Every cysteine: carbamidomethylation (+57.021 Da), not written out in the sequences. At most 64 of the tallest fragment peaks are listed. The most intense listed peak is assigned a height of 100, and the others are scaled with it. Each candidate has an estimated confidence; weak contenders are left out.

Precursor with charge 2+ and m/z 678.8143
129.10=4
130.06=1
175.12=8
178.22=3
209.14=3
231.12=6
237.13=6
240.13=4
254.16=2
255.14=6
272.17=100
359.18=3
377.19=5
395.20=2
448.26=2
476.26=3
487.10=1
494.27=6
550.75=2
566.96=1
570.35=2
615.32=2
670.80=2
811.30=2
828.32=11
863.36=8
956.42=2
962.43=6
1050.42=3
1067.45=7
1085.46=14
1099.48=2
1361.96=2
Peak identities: 272.17 [y2], 1085.46 [b9], 863.36 [y7], 175.12 [y1], 1067.45 [b9-H2O], 962.43 [y8], 494.27 [b4], 255.14 [y2-NH3], 237.13 [HV internal], 377.19 [b3-H2O], 240.13 [b2-H2O], 209.14 [HV-CO internal], 476.26 [b4-H2O], 395.20 [b3], 254.16 [y2-H2O], 1099.48 [y9]
Call: EKHVNGW[Trp->Kynurenin]DDPR - probable, 85%
Chemical formula: C57H85N19O20; Calculated monoisotopic mass: 1355.6218 Da; Explained intensity: 79%; Bonds covered: 5 of 10; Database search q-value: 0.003; Precursor neutral mass: 1355.614 Da; Order not shown by the fragments: E1-K2, N5-D9

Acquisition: Taxonomy: Flavobacterium johnsoniae UW101. Sample details: strain: UW101; material: soluble fraction; extract: SDS-PAGE gel bands, trypsin digest. Cleaved with trypsin. The mass spectrometer was Orbitrap Fusion Lumos.